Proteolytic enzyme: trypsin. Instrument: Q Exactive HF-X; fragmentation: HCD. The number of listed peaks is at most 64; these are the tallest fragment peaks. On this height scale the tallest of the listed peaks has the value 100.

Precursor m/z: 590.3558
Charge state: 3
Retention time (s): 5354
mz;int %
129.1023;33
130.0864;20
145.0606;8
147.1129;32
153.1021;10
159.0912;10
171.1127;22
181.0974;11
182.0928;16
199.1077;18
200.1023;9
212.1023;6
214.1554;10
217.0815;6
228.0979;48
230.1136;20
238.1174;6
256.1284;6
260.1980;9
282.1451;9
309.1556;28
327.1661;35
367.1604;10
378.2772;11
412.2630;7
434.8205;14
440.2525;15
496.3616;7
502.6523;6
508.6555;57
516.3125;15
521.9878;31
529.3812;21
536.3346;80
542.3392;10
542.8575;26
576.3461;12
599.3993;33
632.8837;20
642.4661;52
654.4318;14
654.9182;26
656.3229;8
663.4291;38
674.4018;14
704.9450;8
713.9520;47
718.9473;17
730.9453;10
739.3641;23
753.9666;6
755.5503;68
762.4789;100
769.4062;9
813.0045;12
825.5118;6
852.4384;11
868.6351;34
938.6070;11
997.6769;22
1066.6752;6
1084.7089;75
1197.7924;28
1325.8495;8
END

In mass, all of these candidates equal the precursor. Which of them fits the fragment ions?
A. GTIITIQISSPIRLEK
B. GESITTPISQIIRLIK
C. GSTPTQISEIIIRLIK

Choice C, GSTPTQISEIIIRLIK. Count the b and y ions that match: 1 for A, 6 for B and 19 for C.

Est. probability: 99%
Matched peaks: 147.1129 y1; 260.1980 y2; 529.3812 y4; 642.4661 y5; 755.5503 y6; 378.2772 y6++; 868.6351 y7; 434.8205 y7++; 997.6769 y8; 1084.7089 y9; 542.8575 y9++; 1197.7924 y10; 599.3993 y10++; 1325.8495 y11; 663.4291 y11++; 713.9520 y12++; 762.4789 y13++; 508.6555 y13+++; 813.0045 y14++; 542.3392 y14+++; 145.0606 b2; 129.1023 y1-H2O; 130.0864 y1-NH3; 654.9182 y11-NH3++; 704.9450 y12-H2O++; 753.9666 y13-NH3++; 228.0979 b3-H2O; 171.1127 internal TP-CO; 181.0974 internal TP-H2O; 199.1077 internal TP; 212.1023 internal TQ-H2O; 217.0815 internal SE; 230.1136 internal TQ; 309.1556 internal PTQ-H2O; 327.1661 internal PTQ; 440.2525 internal PTQI; 496.3616 internal IIIR; 656.3229 internal PTQISE